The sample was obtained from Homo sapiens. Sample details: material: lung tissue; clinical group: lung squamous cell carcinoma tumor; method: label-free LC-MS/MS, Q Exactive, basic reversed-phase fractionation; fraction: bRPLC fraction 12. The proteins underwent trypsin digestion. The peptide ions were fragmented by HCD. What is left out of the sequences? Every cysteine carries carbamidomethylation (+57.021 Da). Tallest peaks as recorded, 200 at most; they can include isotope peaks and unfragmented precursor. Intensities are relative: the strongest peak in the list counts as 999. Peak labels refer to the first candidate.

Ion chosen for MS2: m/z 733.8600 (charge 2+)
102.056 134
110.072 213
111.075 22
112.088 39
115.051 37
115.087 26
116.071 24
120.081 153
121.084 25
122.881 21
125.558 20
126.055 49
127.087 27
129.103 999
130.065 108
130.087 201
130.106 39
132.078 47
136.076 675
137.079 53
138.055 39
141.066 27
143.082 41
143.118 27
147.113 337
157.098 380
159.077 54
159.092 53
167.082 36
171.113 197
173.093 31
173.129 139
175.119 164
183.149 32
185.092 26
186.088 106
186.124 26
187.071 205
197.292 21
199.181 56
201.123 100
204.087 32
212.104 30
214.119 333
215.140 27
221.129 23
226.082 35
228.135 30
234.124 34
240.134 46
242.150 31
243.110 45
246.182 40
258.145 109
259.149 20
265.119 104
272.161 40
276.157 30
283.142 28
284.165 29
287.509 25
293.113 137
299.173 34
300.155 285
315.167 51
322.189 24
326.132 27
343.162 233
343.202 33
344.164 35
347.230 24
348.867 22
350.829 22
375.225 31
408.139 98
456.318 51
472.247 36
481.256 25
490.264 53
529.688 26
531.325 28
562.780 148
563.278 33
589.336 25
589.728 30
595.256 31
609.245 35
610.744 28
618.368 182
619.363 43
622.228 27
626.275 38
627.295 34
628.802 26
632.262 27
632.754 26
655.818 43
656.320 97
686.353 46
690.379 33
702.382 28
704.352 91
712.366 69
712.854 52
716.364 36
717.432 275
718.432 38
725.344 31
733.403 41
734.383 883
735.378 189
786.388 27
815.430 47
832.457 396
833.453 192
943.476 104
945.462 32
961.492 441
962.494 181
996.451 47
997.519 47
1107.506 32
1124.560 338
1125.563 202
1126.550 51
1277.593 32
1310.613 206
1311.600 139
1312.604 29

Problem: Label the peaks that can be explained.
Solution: y(1) +K (147.113), y(2) +E (276.157), y(3) +V (375.225), y(4) +R (531.325), y(5) +S (618.368), y(6) +V (717.432), y(7) +D (832.457), y(8) +E (961.492), y(8)(2+) (481.256), y(9) +Y (1124.560), y(9)(2+) (562.780), y(10)(2+) +E (627.295), y(11) +G (1310.613), y(11)(2+) (655.818), b(1) +(+43.01)-L (157.098), b(2) +G (214.119), b(3) +E (343.162), y(1)-NH3 (130.087), y(2)-H2O (258.145), y(7)-NH3 (815.430), y(8)-H2O (943.476), y(8)-H2O(2+) (472.247), a(1) (129.103), a(2) (186.124), a(3) (315.167), precursor-NH3(2+) (725.344), int. GE-CO (159.077), int. GE (187.071), int. EY-CO (265.119), int. EY (293.113), int. YED (408.139), imm(E) (102.056), imm(R-NH3) (112.088), imm(Y) (136.076), a(1) isotope (130.106), imm(Y) isotope (137.079), y(2)-H2O isotope (259.149), b(3) isotope (344.164), y(9)(2+) isotope (563.278), y(6) isotope (718.432), y(7) isotope (833.453), y(8) isotope (962.494), y(9) isotope (1125.563)

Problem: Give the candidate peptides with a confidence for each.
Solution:
- (+43.01)-LGEYEDVSRVEK - 0.99

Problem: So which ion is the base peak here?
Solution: The signal at m/z 129.103 is annotated a(1): the first residue (L), charge 1+, minus CO.

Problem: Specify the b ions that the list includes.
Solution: b1, b2 and b3.

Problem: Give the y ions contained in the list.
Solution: y1, y2, y3, y4, y5, y6, y7, y8, y9, y10 and y11.

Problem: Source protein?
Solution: Tubulin-folding cofactor B (TBCB, Q99426), residues 95 to 106.